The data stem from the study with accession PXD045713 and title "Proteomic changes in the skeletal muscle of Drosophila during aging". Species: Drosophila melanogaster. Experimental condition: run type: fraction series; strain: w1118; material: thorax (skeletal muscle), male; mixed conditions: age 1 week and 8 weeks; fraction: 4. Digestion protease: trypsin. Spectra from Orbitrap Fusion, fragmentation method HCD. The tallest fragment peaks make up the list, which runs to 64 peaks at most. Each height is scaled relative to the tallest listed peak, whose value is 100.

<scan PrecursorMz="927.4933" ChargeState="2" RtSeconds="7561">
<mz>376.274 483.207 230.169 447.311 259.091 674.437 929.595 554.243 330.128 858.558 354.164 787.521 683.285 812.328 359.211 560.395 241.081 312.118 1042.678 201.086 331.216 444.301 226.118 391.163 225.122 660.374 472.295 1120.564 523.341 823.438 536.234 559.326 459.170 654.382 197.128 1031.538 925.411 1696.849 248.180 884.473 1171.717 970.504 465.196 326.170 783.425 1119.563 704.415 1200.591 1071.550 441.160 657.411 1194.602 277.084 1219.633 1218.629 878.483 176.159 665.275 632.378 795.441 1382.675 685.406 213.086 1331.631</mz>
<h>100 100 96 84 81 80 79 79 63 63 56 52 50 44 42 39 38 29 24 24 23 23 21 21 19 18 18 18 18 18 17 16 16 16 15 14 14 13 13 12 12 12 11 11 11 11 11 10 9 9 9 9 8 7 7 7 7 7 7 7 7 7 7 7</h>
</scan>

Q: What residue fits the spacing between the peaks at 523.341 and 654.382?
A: Observed 131.041, residue mass 131.040, matched to methionine (M).

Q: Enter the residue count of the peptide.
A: 11 amino acid residues.

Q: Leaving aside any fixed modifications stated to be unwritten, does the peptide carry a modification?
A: Yes, list a TMT 6/10/11-plex tag on the N-terminus and a TMT 6/10/11-plex tag on K11.

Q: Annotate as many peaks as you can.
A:
y1 +K(+229.16)	376.27
y2 +F	523.34
y3 +M	654.38
y4 +E	783.43
y5 +T	884.47
y6 +F	1031.54
y7 +Y	1194.60
y9 +ST	1382.68
b1 +(+229.16)-E	359.21
b2 +I	472.30
b3 +S	559.33
b4 +T	660.37
b5 +Y	823.44
b6 +F	970.50
b7 +T	1071.55
b8 +E	1200.59
b9 +M	1331.63
a1	331.22
a2	444.30
a4	632.38
a5	795.44
tag ion	230.17

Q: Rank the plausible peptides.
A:
* (+229.16)-EISTYFTEMFK(+229.16), probability 99%

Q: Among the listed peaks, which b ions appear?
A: b1, b2, b3, b4, b5, b6, b7, b8 and b9.

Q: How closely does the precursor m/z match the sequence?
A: Compared with the calculated m/z (927.4916), the error amounts to +1.8 ppm.